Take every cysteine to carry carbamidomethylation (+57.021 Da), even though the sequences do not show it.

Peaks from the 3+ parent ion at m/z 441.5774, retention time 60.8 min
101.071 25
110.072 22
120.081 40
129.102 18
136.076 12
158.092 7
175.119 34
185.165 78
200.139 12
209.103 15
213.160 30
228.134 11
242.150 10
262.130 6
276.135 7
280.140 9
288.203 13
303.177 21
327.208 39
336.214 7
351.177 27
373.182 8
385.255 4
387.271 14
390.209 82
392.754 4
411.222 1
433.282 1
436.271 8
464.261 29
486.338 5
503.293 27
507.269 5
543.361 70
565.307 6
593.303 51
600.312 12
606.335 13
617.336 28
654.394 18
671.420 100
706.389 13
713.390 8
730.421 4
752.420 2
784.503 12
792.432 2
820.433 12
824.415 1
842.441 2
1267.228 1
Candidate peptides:
- HAAALELNISGAR, 0.99
Chemical formula: C56H95N19O18
Monoisotopic mass: 1321.7102 Da
Precursor error: +0.1 ppm
Share of listed intensity explained: 45%
Bonds covered: 10 of 12
Protein match: T-complex protein 1 subunit zeta (cct-6, P46550)
Protein positions: 16-28
Species: Caenorhabditis elegans
Measured neutral mass: 1321.710 Da
Order taken from the database: H1-A2, G11-A12
Ions assigned:
175.119	y1
303.177	y3
390.209	y4
503.293	y5
617.336	y6
730.421	y7
209.103	b2
280.140	b3
351.177	b4
464.261	b5
593.303	b6
706.389	b7
820.433	b8
158.092	y1-17
373.182	y4-17
600.312	y6-17
713.390	y7-17
842.441	y8-17
262.130	b3-18
565.307	a6
792.432	a8
200.139	LN-28 internal
228.134	LN internal
110.072	immonium H

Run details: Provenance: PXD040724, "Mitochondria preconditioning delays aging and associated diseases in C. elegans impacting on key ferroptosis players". Sample organism: Caenorhabditis elegans. Experimental condition: material: whole worms; extract: tryptic digest of worm lysate. Protease used: trypsin. Data were collected on Q Exactive.